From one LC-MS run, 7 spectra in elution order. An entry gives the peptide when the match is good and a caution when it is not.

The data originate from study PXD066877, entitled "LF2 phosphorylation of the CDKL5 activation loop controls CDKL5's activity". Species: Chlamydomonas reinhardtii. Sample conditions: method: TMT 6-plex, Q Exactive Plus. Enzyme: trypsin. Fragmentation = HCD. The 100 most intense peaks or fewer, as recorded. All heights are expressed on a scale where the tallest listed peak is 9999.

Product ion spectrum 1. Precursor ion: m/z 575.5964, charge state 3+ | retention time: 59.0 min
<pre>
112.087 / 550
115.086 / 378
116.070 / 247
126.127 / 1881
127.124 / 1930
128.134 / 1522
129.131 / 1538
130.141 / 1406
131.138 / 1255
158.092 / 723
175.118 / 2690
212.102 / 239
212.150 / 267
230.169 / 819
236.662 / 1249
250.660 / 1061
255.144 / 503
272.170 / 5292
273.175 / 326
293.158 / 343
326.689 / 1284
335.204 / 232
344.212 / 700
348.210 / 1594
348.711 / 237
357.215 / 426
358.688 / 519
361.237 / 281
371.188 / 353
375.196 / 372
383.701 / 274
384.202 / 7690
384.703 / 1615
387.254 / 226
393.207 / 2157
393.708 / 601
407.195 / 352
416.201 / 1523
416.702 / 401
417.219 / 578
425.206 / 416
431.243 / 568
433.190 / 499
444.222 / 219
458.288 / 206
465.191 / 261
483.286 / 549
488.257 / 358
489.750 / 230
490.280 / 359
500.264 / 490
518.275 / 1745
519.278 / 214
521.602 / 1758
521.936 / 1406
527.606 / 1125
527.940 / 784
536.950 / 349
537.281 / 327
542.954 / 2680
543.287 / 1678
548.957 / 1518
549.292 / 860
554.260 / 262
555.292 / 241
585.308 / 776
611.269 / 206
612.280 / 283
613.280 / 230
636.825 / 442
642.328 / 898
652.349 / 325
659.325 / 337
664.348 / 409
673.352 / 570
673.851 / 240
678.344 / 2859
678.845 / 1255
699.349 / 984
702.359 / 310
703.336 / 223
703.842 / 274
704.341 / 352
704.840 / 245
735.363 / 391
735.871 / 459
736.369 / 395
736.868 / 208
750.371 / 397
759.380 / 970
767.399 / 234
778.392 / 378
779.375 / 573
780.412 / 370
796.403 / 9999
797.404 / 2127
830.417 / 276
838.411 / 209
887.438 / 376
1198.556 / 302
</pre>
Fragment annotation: [(112.09, "imm(R-NH3)"), (126.13, "reporter ion"), (127.12, "reporter ion"), (128.13, "reporter ion"), (129.13, "reporter ion"), (130.14, "reporter ion"), (131.14, "reporter ion"), (158.09, "y1-NH3"), (175.12, "y1"), (212.10, "internal-PGG"), (230.17, "intact tag"), (250.66, "b3²⁺"), (293.16, "y7²⁺"), (344.21, "b2"), (358.69, "b5-H3PO4²⁺"), (416.20, "b6-H3PO4²⁺"), (416.70, "b6-H3PO4²⁺ M+1"), (417.22, "y5"), (465.19, "b6²⁺"), (483.29, "b3-NH3"), (488.26, "y6"), (554.26, "p-CH4SO³⁺"), (585.31, "y7"), (642.33, "y8"), (699.35, "y9"), (779.38, "y10-NH3"), (796.40, "y10"), (797.40, "y10 M+1")]
Potential peptides:
1. (+229.16)-GGRM(+15.99)S(+79.97)DPGGPAGGGAR: confident

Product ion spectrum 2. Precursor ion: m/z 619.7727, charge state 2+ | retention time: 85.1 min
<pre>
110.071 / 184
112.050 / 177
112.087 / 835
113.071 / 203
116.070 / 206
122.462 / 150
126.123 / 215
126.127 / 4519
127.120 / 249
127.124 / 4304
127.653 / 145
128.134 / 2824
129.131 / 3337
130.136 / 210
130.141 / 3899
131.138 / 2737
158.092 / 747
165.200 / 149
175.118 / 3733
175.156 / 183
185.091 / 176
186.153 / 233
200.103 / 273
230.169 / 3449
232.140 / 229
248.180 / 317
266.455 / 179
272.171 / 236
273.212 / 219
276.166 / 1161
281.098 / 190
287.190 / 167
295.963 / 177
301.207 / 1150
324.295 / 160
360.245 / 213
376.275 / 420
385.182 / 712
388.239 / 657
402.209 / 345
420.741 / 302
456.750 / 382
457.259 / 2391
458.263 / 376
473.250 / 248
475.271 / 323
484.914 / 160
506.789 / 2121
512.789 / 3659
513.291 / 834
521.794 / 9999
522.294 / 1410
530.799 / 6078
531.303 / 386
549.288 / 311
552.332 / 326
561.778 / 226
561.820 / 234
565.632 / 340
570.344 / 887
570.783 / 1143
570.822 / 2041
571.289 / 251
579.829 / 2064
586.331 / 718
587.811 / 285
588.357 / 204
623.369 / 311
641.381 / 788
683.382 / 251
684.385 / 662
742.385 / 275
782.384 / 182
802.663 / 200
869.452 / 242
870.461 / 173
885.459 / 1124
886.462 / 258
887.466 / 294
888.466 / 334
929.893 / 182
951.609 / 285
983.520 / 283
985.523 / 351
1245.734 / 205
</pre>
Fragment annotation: [(112.09, "imm(R-NH3)"), (126.12, "reporter ion"), (126.13, "reporter ion"), (127.12, "reporter ion"), (127.12, "reporter ion"), (128.13, "reporter ion"), (129.13, "reporter ion"), (130.14, "reporter ion"), (130.14, "reporter ion"), (131.14, "reporter ion"), (158.09, "y1-NH3"), (175.12, "y1"), (230.17, "intact tag"), (273.21, "a1"), (276.17, "y2"), (301.21, "b1"), (360.25, "a2"), (388.24, "b2"), (402.21, "y4-H3PO4"), (457.26, "b3-H3PO4"), (458.26, "b3-H3PO4 M+1"), (473.25, "y5-H3PO4"), (570.34, "b4-H3PO4"), (570.78, "p-H3PO4²⁺"), (571.29, "p-H3PO4²⁺ M+1"), (586.33, "y6-H3PO4"), (641.38, "b5-H3PO4")]
Potential peptides:
1. (+229.16)-ASS(+79.97)IAGS(+79.97)TR: probable
2. (+229.16)-ASS(+79.97)IAGST(+79.97)R: unlikely
Too few site-determining ions to place the modification firmly.

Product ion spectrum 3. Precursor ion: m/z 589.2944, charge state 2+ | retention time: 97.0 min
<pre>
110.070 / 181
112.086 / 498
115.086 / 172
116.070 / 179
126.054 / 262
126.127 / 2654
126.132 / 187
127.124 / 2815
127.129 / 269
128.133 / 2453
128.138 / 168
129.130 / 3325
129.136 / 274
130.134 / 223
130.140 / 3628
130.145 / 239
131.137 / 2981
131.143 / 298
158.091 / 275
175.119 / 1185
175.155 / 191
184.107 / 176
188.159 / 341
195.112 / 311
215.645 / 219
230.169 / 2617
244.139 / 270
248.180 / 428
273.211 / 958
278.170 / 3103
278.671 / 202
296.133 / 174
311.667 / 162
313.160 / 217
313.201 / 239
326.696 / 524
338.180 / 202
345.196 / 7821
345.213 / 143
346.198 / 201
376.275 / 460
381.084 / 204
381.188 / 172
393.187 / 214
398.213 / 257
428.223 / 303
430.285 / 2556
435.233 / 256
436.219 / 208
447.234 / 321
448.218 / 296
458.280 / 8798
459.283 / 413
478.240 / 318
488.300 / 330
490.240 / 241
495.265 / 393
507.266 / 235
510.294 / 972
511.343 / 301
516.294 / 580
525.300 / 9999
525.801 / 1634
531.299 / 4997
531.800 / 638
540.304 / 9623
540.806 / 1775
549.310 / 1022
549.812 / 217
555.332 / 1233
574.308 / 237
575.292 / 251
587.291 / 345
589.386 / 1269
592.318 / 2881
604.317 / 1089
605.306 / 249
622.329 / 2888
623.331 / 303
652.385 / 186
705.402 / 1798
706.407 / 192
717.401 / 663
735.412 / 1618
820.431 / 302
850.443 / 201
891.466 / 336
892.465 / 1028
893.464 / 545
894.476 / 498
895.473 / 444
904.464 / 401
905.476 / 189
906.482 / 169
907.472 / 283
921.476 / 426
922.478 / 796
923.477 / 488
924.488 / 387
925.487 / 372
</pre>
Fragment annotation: [(112.09, "imm(R-NH3)"), (126.13, "reporter ion"), (126.13, "reporter ion"), (127.12, "reporter ion"), (127.13, "reporter ion"), (128.13, "reporter ion"), (128.14, "reporter ion"), (129.13, "reporter ion"), (129.14, "reporter ion"), (130.13, "reporter ion"), (130.14, "reporter ion"), (130.15, "reporter ion"), (131.14, "reporter ion"), (131.14, "reporter ion"), (158.09, "y1-NH3"), (175.12, "y1"), (195.11, "internal-PP"), (230.17, "intact tag"), (244.14, "y2-H3PO4"), (311.67, "y6-H3PO4²⁺"), (345.20, "b1"), (346.20, "b1 M+1"), (428.22, "y4-H3PO4"), (430.29, "a2"), (458.28, "b2"), (459.28, "b2 M+1"), (540.30, "p-H3PO4²⁺"), (540.81, "p-H3PO4²⁺ M+1"), (555.33, "b3"), (622.33, "y6-H3PO4"), (623.33, "y6-H3PO4 M+1"), (652.39, "b4"), (735.41, "y7-H3PO4")]
Potential peptides:
1. (+229.16)-DIPPPSS(+79.97)R: likely
2. (+229.16)-DIPPPS(+79.97)SR: unlikely
Too few site-determining ions to place the modification firmly.

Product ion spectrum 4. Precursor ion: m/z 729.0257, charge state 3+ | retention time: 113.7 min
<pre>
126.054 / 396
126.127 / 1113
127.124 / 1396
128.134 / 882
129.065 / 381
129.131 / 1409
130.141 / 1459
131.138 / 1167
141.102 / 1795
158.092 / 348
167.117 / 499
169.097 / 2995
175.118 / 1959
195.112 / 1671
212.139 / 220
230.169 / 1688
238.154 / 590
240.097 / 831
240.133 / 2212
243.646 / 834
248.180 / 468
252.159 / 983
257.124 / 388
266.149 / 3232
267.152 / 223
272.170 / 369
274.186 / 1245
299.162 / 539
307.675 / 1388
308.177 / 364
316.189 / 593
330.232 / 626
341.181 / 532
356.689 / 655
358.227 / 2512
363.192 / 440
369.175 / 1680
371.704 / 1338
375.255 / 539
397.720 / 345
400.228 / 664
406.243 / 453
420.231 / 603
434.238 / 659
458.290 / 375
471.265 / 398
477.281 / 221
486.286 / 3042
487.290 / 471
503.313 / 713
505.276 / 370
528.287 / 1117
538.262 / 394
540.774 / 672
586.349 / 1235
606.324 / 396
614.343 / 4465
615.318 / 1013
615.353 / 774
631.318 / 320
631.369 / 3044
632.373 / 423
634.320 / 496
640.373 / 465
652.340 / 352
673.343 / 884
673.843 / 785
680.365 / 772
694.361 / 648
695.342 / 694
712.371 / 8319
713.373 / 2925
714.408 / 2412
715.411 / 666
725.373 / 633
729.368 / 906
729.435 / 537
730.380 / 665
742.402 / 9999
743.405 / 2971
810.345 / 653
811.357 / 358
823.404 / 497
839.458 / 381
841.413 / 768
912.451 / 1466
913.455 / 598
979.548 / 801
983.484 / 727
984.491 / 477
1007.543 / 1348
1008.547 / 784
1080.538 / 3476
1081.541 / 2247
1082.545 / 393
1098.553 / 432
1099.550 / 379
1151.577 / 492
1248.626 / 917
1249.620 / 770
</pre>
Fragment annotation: [(126.13, "reporter ion"), (127.12, "reporter ion"), (128.13, "reporter ion"), (129.07, "internal-GA"), (129.13, "reporter ion"), (130.14, "reporter ion"), (131.14, "reporter ion"), (141.10, "internal-PA-CO"), (158.09, "y1-NH3"), (167.12, "internal-PP-CO"), (169.10, "internal-PA"), (175.12, "y1"), (195.11, "internal-PP"), (230.17, "intact tag"), (240.13, "internal-APA"), (257.12, "internal-QQ"), (266.15, "internal-PPA"), (267.15, "internal-PPA M+1"), (274.19, "y2"), (330.23, "a1"), (356.69, "y8-H3PO4²⁺"), (358.23, "b1"), (369.18, "internal-PAAE"), (400.23, "y4-H3PO4"), (434.24, "internal-PPAPA"), (458.29, "a2"), (471.27, "y5-H3PO4"), (486.29, "b2"), (487.29, "b2 M+1"), (505.28, "internal-PPAPAA"), (528.29, "y6-H3PO4"), (540.77, "y12-H3PO4²⁺"), (586.35, "a3"), (614.34, "b3"), (615.32, "y7-H3PO4"), (673.34, "y15-H3PO4²⁺"), (673.84, "y15-H3PO4²⁺ M+1"), (712.37, "y8-H3PO4"), (713.37, "y8-H3PO4 M+1"), (714.41, "a4"), (715.41, "a4 M+1"), (725.37, "b4-NH3"), (742.40, "b4"), (743.41, "b4 M+1"), (810.35, "y8"), (839.46, "b5"), (841.41, "y9-H3PO4"), (912.45, "y10-H3PO4"), (913.46, "y10-H3PO4 M+1"), (979.55, "a7"), (983.48, "y11-H3PO4"), (984.49, "y11-H3PO4 M+1"), (1007.54, "b7"), (1008.55, "b7 M+1"), (1080.54, "y12-H3PO4"), (1081.54, "y12-H3PO4 M+1"), (1082.55, "y12-H3PO4 M+2"), (1151.58, "y13-H3PO4"), (1248.63, "y14-H3PO4"), (1249.62, "y14-H3PO4 M+1")]
Potential peptides:
1. (+229.16)-QQQQPPAPAAEPSGAGS(+79.97)VR: confident

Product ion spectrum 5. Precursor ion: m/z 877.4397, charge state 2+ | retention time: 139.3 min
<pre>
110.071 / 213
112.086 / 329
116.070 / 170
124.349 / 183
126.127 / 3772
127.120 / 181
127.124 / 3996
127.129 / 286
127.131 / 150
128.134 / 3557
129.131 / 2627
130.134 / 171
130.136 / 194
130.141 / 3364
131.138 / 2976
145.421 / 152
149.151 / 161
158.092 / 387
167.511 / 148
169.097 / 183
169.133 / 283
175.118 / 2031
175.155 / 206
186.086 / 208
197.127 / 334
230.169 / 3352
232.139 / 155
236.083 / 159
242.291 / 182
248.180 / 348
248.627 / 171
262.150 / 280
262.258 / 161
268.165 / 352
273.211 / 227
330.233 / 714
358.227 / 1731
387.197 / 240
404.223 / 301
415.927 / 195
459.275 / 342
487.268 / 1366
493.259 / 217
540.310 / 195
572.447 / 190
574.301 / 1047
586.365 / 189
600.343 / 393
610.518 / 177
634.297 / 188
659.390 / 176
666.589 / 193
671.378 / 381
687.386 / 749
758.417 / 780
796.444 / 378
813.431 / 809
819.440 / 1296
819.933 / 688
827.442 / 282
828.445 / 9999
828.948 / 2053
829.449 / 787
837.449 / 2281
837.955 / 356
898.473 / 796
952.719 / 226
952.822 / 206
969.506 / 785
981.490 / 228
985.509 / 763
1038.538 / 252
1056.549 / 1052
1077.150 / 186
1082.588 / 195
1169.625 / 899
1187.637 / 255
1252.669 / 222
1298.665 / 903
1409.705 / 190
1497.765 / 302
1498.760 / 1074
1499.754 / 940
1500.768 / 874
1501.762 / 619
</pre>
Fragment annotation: [(112.09, "imm(R-NH3)"), (126.13, "reporter ion"), (127.12, "reporter ion"), (127.12, "reporter ion"), (127.13, "reporter ion"), (127.13, "reporter ion"), (128.13, "reporter ion"), (129.13, "reporter ion"), (130.13, "reporter ion"), (130.14, "reporter ion"), (130.14, "reporter ion"), (131.14, "reporter ion"), (158.09, "y1-NH3"), (169.10, "internal-AP"), (169.13, "internal-PV-CO"), (175.12, "y1"), (197.13, "internal-PV"), (230.17, "intact tag"), (262.15, "y2"), (268.17, "internal-APV"), (330.23, "a1"), (358.23, "b1"), (387.20, "y4-NH3"), (404.22, "y4"), (459.28, "a2"), (487.27, "b2"), (574.30, "b3"), (600.34, "y6"), (634.30, "y13²⁺"), (659.39, "a4"), (671.38, "y7"), (687.39, "b4"), (758.42, "b5"), (827.44, "b6-H2O"), (828.45, "p-H3PO4²⁺"), (828.95, "p-H3PO4²⁺ M+1"), (829.45, "p-H3PO4²⁺ M+2"), (898.47, "b7-H2O"), (969.51, "y11-H3PO4"), (985.51, "b8-H3PO4"), (1056.55, "b9-H3PO4"), (1082.59, "y12-H3PO4"), (1169.63, "y13-H3PO4"), (1252.67, "b11-H3PO4"), (1298.67, "y14-H3PO4")]
Potential peptides:
1. (+229.16)-QESLASAS(+79.97)APVAASR: possible
2. (+229.16)-QESLAS(+79.97)ASAPVAASR: possible
Too few site-determining ions to place the modification firmly.

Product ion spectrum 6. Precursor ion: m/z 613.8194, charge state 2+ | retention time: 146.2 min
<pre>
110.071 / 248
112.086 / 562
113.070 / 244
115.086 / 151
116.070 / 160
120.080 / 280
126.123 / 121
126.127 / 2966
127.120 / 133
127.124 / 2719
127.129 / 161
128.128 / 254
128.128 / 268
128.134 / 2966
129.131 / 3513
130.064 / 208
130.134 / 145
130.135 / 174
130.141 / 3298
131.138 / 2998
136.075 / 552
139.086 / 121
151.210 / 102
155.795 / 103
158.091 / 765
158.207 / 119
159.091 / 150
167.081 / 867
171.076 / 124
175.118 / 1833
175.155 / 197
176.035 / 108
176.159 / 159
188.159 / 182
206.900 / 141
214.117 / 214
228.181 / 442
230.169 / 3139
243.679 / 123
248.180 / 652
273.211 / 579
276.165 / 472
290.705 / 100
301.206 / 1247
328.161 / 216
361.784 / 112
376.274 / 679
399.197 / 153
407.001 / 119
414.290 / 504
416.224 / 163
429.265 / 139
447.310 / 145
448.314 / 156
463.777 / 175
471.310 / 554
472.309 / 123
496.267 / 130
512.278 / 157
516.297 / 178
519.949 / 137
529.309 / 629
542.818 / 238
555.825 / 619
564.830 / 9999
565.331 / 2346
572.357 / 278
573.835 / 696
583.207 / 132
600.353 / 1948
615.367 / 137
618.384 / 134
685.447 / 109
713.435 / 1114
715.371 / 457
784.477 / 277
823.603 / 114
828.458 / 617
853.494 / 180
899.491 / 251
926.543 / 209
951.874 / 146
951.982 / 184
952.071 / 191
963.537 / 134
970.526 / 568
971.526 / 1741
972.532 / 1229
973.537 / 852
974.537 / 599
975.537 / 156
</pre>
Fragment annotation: [(112.09, "imm(R-NH3)"), (126.12, "reporter ion"), (126.13, "reporter ion"), (127.12, "reporter ion"), (127.12, "reporter ion"), (127.13, "reporter ion"), (128.13, "reporter ion"), (128.13, "reporter ion"), (128.13, "reporter ion"), (129.13, "reporter ion"), (130.13, "reporter ion"), (130.14, "reporter ion"), (130.14, "reporter ion"), (131.14, "reporter ion"), (158.09, "y1-NH3"), (175.12, "y1"), (230.17, "intact tag"), (273.21, "a1"), (276.17, "y2"), (301.21, "b1"), (414.29, "b2"), (416.22, "y4-H3PO4"), (471.31, "b3"), (472.31, "b3 M+1"), (529.31, "y5-H3PO4"), (564.83, "p-H3PO4²⁺"), (565.33, "p-H3PO4²⁺ M+1"), (572.36, "a4"), (600.35, "b4"), (713.44, "b5"), (715.37, "y7-H3PO4"), (784.48, "b6"), (828.46, "y8-H3PO4"), (853.49, "b7-H3PO4")]
Potential peptides:
1. (+229.16)-ALGELAS(+79.97)TR: confident

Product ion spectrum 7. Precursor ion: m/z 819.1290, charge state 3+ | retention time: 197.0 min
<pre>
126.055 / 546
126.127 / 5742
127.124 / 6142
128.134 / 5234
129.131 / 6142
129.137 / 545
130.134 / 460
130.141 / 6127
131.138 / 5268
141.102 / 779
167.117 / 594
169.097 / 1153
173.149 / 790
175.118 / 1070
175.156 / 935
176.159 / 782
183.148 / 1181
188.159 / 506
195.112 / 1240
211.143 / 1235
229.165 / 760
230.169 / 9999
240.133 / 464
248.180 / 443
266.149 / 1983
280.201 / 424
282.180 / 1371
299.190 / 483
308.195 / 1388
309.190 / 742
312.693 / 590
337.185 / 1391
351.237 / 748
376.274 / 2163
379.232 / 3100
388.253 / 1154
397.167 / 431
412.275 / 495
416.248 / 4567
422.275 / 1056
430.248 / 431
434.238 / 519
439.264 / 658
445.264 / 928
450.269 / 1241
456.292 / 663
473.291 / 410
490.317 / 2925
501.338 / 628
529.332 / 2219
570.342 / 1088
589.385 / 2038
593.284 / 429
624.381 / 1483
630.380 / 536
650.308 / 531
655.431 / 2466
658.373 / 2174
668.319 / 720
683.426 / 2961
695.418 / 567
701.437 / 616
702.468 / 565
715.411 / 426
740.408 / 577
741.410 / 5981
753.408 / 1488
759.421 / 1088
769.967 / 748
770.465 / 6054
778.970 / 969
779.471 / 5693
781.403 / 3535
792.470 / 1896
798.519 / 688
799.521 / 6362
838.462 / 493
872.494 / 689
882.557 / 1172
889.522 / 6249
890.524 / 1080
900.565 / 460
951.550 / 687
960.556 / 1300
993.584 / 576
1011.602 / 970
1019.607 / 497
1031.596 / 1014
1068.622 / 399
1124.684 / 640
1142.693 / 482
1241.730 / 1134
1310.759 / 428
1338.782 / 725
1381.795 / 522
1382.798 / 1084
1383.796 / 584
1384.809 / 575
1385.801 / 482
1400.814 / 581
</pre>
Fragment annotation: [(126.13, "reporter ion"), (127.12, "reporter ion"), (128.13, "reporter ion"), (129.13, "reporter ion"), (129.14, "reporter ion"), (130.13, "reporter ion"), (130.14, "reporter ion"), (131.14, "reporter ion"), (175.12, "y1"), (230.17, "intact tag"), (240.13, "internal-PAA"), (266.15, "internal-PPA"), (282.18, "internal-PLA"), (308.20, "internal-LPP"), (312.69, "y6²⁺"), (337.19, "internal-PPAA"), (379.23, "internal-LPPA"), (397.17, "b1"), (412.28, "b2-H3PO4"), (434.24, "internal-PPAAP"), (439.26, "y4-NH3"), (445.26, "y9²⁺"), (450.27, "internal-PPLAA"), (456.29, "y4"), (570.34, "b4-H3PO4"), (593.28, "b3-H2O"), (624.38, "y6"), (650.31, "b4-H2O"), (668.32, "b4"), (683.43, "b5-H3PO4"), (695.42, "y7"), (753.41, "a5"), (781.40, "b5"), (792.47, "y8"), (872.49, "y9-NH3"), (889.52, "y9"), (890.52, "y9 M+1"), (960.56, "y10"), (1019.61, "b9-H3PO4"), (1031.60, "y11"), (1241.73, "y13"), (1338.78, "y14")]
Potential peptides:
1. (+229.16)-S(+79.97)LTGLPPAAPPLAAPPAPAPLAR: confident